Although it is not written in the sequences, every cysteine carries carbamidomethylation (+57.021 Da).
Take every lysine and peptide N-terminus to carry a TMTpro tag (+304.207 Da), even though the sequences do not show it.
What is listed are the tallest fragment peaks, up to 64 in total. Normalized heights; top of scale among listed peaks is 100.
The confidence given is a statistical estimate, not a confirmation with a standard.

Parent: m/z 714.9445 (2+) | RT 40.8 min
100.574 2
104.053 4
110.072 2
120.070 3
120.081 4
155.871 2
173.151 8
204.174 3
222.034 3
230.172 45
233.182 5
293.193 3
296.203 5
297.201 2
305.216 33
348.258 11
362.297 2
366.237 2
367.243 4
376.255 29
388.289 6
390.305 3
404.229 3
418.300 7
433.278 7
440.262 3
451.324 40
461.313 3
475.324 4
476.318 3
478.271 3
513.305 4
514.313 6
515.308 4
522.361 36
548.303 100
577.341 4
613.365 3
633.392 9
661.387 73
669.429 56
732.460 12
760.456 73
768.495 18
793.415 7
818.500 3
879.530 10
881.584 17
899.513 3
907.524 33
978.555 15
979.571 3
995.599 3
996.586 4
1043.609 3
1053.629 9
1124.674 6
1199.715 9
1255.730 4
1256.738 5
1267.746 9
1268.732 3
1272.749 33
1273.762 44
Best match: AGDLVFAK
Match confidence: 0.99
Alternatives: nothing close
Mods: only the fixed ones
Formula: C54[13C]14H111N11[15N]4O17
Error: +7.8 ppm
Bond coverage: 7 of 7
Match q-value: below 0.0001
Protein: Hepatoma-derived growth factor-related protein 3 (Hdgfl3, Q9JMG7)
Neutral mass: 1427.874 Da
Residues the ladder does not order: none
Assignments: y1 at 451.324; y2 at 522.361; y3 at 669.429; y4 at 768.495; y5 at 881.584; y7 at 1053.629; b1 at 376.255; b2 at 433.278; b3 at 548.303; b4 at 661.387; b5 at 760.456; b6 at 907.524; b7 at 978.555; y6-NH3 at 979.571; a1 at 348.258; a4 at 633.392; a5 at 732.460; a6 at 879.530; immonium F at 120.081; intact tag at 305.216

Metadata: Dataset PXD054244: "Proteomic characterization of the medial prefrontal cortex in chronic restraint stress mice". The sample derives from Mus musculus. Sample details: material: medial prefrontal cortex. Digestion protease: trypsin. Measured on Orbitrap Fusion Lumos.